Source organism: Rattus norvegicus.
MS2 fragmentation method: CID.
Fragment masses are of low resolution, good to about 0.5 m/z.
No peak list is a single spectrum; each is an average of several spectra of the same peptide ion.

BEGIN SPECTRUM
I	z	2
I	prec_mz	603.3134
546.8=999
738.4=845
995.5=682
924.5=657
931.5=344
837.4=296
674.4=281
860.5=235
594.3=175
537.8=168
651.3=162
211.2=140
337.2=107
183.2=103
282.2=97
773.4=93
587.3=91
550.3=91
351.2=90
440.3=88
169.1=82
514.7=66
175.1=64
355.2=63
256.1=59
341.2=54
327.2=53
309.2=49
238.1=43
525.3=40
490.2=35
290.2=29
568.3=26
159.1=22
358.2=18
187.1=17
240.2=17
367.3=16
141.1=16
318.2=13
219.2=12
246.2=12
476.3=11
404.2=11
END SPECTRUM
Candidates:
* LPASVSTIM[+15.9949]DR	0.99
PTMs: oxidation on M9
Intensity explained: 72%
Cleavages seen: 9 of 10
Order not fixed by the main ion series: I8-M9
Annotated peaks: {"y10^2": 546.8, "y6": 738.4, "y9": 995.5, "y8": 924.5, "y7": 837.4, "precursor-H2O^2": 594.3, "y10-H2O^2": 537.8, "y5": 651.3, "b2": 211.2, "a2": 183.2, "b3": 282.2, "y4": 550.3, "b4-H2O": 351.2, "a5": 440.3, "y1": 175.1, "a4": 341.2, "y2": 290.2}